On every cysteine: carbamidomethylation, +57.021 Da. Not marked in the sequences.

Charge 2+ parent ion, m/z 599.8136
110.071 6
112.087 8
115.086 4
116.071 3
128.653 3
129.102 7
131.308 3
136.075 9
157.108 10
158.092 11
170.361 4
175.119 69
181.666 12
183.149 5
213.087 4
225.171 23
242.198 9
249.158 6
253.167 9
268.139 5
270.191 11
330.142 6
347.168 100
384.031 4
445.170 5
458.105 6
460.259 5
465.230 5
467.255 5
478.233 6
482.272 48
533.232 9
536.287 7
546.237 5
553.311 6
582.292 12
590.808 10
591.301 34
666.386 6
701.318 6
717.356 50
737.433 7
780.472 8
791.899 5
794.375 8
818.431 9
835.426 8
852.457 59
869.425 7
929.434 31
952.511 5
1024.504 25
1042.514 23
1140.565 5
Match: RLPDALADGDR (prob. 0.99)
Mods: none
Precursor error: +2.0 ppm
Bond coverage: 8 of 10
Neutral mass: 1197.613 Da
Residues whose order the peaks leave open: P3-D4, G9-D10
Peak identities:
Imm-R-NH3: 112.087
y1-H2O: 157.108
y1-NH3: 158.092
y1: 175.119
PD internal: 213.087
a2: 242.198
b2-NH3: 253.167
b2: 270.191
y3-NH3: 330.142
y3: 347.168
y4-NH3: 445.170
b4: 482.272
y5: 533.232
b5-NH3: 536.287
b5: 553.311
prec-H2O++: 590.808
prec-NH3++: 591.301
b6: 666.386
y7: 717.356
b7: 737.433
b8-NH3: 835.426
b8: 852.457
y9: 929.434
b10: 1024.504
y10: 1042.514

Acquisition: The origin of the sample is Mycobacterium tuberculosis H37Rv. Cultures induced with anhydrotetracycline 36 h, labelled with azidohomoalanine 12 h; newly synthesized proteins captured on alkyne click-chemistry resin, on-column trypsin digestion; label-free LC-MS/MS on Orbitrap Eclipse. Proteins were digested with trypsin. Spectrometer: Orbitrap Eclipse.